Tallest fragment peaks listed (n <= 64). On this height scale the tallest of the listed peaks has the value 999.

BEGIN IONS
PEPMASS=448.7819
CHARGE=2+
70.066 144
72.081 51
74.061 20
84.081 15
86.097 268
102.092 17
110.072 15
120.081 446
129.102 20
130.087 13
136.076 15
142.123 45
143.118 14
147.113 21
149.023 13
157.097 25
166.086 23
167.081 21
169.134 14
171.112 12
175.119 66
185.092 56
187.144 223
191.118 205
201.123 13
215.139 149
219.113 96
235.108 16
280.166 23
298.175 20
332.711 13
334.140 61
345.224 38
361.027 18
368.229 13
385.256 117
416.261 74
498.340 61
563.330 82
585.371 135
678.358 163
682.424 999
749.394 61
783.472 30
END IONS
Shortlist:
1. ITPSLPLR [99%]
Calculated mass: 895.5491 Da
Precursor mass error: +0.2 ppm
Backbone bonds with an ion: 6 of 7
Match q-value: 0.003
Precursor neutral mass: 895.549 Da
Termini: one end was not made by the enzyme
Residues whose order the peaks leave open: P6-L7
Peak labels: y6 at 682.424, Imm-L/I at 86.097, a2 at 187.144, b2 at 215.139, Imm-P at 70.066, y5 at 585.371, y3 at 385.256, y1 at 175.119, y4 at 498.340, internal-PS at 185.092, y7 at 783.472, internal-PS-CO at 157.097, internal-PSL-H2O at 280.166, internal-PS-H2O at 167.081, internal-PSL at 298.175, Imm-T at 74.061, internal-SL at 201.123, y6-H2O++ at 332.711, y3-NH3 at 368.229

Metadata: In terms of species, the sample is from Arabidopsis thaliana. The sample: strain: Col-0; material: root; treatment: biotin 150 µM, 1 h; extract: streptavidin pull-down of biotinylated proteins. Enzyme: trypsin. Spectra were acquired on Q Exactive HF. Fragment peaks have been charge-reduced to 1+ wherever their charge could be determined.